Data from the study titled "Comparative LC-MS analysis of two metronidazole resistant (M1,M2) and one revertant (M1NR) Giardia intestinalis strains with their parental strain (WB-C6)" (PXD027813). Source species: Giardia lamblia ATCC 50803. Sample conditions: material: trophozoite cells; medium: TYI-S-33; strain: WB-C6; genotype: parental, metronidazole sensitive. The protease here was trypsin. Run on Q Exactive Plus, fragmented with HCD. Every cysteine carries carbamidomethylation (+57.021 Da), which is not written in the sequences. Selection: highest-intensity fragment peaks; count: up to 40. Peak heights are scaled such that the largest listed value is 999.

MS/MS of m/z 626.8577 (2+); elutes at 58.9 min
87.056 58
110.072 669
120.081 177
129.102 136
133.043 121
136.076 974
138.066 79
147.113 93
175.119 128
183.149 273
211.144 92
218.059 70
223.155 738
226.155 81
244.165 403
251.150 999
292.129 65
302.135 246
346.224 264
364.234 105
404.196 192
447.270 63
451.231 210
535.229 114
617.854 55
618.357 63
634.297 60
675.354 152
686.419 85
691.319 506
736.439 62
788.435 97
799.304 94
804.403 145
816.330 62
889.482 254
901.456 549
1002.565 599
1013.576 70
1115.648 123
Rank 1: HLLTISALCPK
Estimated confidence: 0.99
Runners-up: nothing close
Modified residues: only the fixed ones
Molecular formula: C56H97N15O15S
Theoretical neutral mass: 1251.7009 Da
Mass error: -0.1 ppm
Share of listed intensity explained: 57%
Bond coverage: 9 of 10
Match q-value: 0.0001
Residues the ladder does not order: S6-A7
Peak annotations:
87.056 58 ?
110.072 669 imm(H)
120.081 177 ?
129.102 136 y1-H2O
133.043 121 imm(C(cam))
136.076 974 ?
138.066 79 ?
147.113 93 y1
175.119 128 ?
183.149 273 ?
211.144 92 ?
218.059 70 ?
223.155 738 a2
226.155 81 y2-H2O
244.165 403 y2
251.150 999 b2
292.129 65 ?
302.135 246 ?
346.224 264 b3-H2O
364.234 105 b3
404.196 192 y3
447.270 63 b4-H2O
451.231 210 ?
535.229 114 ?
617.854 55 p-H2O²⁺
618.357 63 p-H2O²⁺ iso1
634.297 60 ?
675.354 152 y6
686.419 85 ?
691.319 506 ?
736.439 62 b7
788.435 97 y7
799.304 94 ?
804.403 145 ?
816.330 62 ?
889.482 254 y8
901.456 549 ?
1002.565 599 y9
1013.576 70 ?
1115.648 123 y10